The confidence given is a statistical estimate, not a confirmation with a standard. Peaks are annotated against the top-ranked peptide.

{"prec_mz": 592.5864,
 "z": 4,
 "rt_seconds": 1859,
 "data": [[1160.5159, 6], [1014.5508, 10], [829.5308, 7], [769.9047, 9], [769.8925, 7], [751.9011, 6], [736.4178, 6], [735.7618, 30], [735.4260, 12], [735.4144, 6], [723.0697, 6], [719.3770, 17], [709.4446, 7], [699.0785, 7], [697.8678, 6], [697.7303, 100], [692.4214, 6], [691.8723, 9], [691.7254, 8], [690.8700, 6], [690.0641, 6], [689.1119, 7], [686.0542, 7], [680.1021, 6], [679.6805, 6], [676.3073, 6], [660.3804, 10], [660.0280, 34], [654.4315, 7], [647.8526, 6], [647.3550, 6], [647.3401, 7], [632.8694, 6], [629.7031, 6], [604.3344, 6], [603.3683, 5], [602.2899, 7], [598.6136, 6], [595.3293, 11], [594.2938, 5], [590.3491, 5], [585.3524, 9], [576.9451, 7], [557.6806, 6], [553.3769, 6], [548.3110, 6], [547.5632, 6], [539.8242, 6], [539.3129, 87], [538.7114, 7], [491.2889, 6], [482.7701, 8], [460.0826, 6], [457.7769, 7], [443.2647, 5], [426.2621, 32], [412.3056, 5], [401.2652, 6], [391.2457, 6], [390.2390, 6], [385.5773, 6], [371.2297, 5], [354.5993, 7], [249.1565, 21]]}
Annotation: 709.4446 y6, 426.2621 y8²⁺ +AA, 539.3129 y10²⁺ +PE, 647.3550 y12²⁺ +SE, 690.8700 y13²⁺ +S, 719.3770 y14²⁺ +G, 769.9047 y15²⁺ +T, 660.0280 y19³⁺, 697.7303 y20³⁺ +L, 735.4260 y21³⁺ +L, 390.2390 b3 +YLL, 603.3683 b5 +GR, 829.5308 b7 +IL, 692.4214 y6-NH3, 595.3293 y11-NH3²⁺, 585.3524 b5-H2O, 249.1565 a2, 647.8526 y12²⁺ 13C, 735.7618 y21³⁺ 13C
Suggested sequence: YLLGRILTGSSEPEAAPAPRRL - 99%
Elemental formula: C105H175N31O31; Precursor mass error: +4.0 ppm; Explained intensity: 59%; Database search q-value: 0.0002; Protein: ProSAAS (Pcsk1n, Q9QXV0); Residues: 195-216; Organism: Mus musculus; Precursor neutral mass: 2366.316 Da

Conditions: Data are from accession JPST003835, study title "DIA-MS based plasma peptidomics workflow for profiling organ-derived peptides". The sample derives from Mus musculus. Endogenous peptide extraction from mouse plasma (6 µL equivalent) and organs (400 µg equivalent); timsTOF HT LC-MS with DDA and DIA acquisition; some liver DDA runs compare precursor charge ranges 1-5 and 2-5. No enzymatic digestion preceded the measurement of these peptides. Instrument of acquisition: timsTOF HT.